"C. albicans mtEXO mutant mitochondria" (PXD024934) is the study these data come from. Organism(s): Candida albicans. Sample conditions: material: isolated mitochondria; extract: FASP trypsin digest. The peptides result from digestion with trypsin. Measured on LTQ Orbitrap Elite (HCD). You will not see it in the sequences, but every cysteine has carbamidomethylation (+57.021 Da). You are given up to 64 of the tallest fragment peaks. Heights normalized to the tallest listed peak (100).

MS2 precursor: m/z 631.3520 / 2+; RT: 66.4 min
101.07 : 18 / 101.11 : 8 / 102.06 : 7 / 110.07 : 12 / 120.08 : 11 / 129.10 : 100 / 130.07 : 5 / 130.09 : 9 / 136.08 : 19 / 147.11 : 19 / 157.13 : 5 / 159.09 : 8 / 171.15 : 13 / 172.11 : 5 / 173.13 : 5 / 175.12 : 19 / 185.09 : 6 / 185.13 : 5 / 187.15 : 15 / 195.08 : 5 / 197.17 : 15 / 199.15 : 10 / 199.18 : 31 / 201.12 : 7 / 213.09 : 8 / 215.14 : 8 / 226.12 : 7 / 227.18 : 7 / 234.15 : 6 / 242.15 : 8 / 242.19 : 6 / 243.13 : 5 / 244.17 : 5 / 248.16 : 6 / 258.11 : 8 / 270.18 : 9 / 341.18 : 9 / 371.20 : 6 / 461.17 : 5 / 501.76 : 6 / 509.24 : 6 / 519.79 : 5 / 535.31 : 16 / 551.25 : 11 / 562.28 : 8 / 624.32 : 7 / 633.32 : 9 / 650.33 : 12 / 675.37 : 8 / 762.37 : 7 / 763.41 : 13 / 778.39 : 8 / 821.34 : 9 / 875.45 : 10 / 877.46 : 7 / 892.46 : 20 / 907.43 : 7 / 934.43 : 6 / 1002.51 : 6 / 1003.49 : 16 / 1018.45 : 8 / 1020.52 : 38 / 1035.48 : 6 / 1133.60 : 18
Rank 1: KIQEIDNVFR 0.99
Modifications: none
Elemental formula: C56H92N16O17
Calculated mass: 1260.6826 Da
Explained intensity: 30%
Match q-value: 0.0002
Source protein: Vesicular-fusion protein SEC18 (SEC18, P34732)
Organism: Candida albicans
Precursor neutral mass: 1260.689 Da
Ion assignments:
ion	m/z
y8	1020.52
y7	892.46
y1	175.12
y9	1133.60
imm(Q)	101.07
y8-NH3	1003.49
y4	535.31
y6	763.41
y5	650.33
imm(F)	120.08
a1	101.11
imm(E)	102.06
b2	242.19
int(IQE)	371.20
y8-H2O^2	501.76
y8-H2O	1002.51
Probably mixed in: LIQENIGDMTK [z=2] - y1 147.11, b2 227.18, y2 248.16, y5 551.25, y7 778.39, y8 907.43, y9 1035.48